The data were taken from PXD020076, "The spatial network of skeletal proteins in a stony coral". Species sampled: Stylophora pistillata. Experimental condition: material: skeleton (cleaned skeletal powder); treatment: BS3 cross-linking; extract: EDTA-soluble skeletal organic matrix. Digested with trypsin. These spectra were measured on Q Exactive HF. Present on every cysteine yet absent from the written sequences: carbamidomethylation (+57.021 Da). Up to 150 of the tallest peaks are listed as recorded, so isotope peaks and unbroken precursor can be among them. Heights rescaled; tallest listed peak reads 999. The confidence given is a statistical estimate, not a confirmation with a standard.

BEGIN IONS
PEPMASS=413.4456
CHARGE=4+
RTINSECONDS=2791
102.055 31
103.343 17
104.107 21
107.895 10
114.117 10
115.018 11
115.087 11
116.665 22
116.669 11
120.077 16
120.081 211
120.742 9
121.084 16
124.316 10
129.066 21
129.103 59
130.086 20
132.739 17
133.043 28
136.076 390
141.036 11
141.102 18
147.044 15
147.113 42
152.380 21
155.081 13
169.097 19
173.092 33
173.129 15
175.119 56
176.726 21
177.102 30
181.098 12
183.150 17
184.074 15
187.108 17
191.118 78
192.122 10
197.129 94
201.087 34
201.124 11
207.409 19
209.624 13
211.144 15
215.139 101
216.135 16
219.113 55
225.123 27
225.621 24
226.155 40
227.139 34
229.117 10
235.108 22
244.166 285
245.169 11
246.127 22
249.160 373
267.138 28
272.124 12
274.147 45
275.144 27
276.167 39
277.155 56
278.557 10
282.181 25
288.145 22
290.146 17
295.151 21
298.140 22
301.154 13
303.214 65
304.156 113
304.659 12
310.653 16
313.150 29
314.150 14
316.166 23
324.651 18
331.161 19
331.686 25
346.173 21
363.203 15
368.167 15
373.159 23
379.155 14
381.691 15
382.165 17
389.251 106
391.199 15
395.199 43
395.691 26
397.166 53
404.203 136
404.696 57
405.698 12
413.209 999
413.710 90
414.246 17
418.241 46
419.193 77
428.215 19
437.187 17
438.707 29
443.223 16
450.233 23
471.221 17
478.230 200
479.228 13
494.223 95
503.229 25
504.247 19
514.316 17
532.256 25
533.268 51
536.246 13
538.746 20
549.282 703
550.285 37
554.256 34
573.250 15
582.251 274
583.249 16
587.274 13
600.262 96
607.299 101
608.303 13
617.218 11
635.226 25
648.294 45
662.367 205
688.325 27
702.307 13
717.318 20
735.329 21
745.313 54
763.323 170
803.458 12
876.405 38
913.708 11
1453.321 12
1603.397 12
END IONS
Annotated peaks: 120.081 -> imm(F), 478.230 -> b4+, 763.323 -> y6+, 494.223 -> y8-H2O++, 303.214 -> y2+, 129.103 -> y1-H2O+, 745.313 -> y6-H2O+, 533.268 -> y4+, 418.241 -> y3+, 648.294 -> y5+, 147.113 -> y1+, 876.405 -> y7+, 102.055 -> imm(E), 438.707 -> y7++, 313.150 -> b3-H2O+, 267.138 -> y4++, 503.229 -> y8++, 316.166 -> int(FPA), 373.159 -> y6-H2O++, 450.233 -> a4+, 288.145 -> b5++, 298.140 -> int(PAE), 130.086 -> y1-NH3+, 538.746 -> y9++, 331.161 -> b3+, 324.651 -> y5++, 382.165 -> y6++, 121.084 -> imm(F) 13C, 216.135 -> b2+, 391.199 -> int(KDF), 587.274 -> y10++, 209.624 -> y3++
Peptide call: SKDFPAEIS(+27.99)DDDRK
Confidence in the match: high
Also possible: -
Modifications: formylation on S9 | Elemental formula: C69H107N19O28 | Calculated mass: 1649.7533 Da | Matched intensity: 20% | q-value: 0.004 | Protein: Uncharacterized protein (AWC38_SpisGene4534, A0A2B4SQ90) | Protein positions: 226-239 | Observed mass: 1649.753 Da | Order not fixed by the main ion series: S1-K2